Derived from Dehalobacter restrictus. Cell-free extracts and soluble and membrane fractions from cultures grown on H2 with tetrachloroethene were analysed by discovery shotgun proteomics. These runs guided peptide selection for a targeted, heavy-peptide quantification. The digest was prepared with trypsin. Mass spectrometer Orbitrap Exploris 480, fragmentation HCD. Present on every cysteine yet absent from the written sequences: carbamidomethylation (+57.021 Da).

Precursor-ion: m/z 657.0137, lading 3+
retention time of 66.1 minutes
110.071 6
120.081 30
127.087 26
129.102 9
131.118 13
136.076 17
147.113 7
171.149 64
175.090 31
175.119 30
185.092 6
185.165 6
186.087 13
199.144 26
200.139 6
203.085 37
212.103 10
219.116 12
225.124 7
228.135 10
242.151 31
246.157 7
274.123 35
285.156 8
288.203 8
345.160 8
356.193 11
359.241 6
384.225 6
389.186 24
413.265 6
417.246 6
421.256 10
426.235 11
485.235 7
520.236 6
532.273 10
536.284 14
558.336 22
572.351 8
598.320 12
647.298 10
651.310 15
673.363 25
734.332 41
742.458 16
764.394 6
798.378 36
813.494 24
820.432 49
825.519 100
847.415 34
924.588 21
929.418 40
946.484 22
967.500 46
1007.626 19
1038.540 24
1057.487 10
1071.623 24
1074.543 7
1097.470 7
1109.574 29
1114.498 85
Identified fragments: y1 +R at 175.119, y2 +L at 288.203, y3 +E at 417.246, y4 +D at 532.273, y5 +D at 647.298, y6 +S at 734.332, y7 +L at 847.415, y8 +V at 946.484, y9 +Q at 1074.543, b2 +IN at 228.135, b3 +Q at 356.193, b5 +LE at 598.320, b7-H2O at 764.394, a2 at 200.139
Call: INQLEPSIQVLSDDELR
Estimated probability: 99%
Formula: C84H141N23O31
Monoisotopic mass: 1968.0164 Da
Explained intensity: 16%
Organism: Dehalobacter restrictus
Observed mass: 1968.019 Da
Probable second peptide in the scan: AMAAFFDQALAR, 2+, precursor 656.33. Ions: b2 at 203.085, y2 at 246.157, b3 at 274.123, b4 at 345.160, y3 at 359.241, y5 at 558.336, y6 at 673.363, y7 at 820.432, y8 at 967.500, y9 at 1038.540, y10 at 1109.574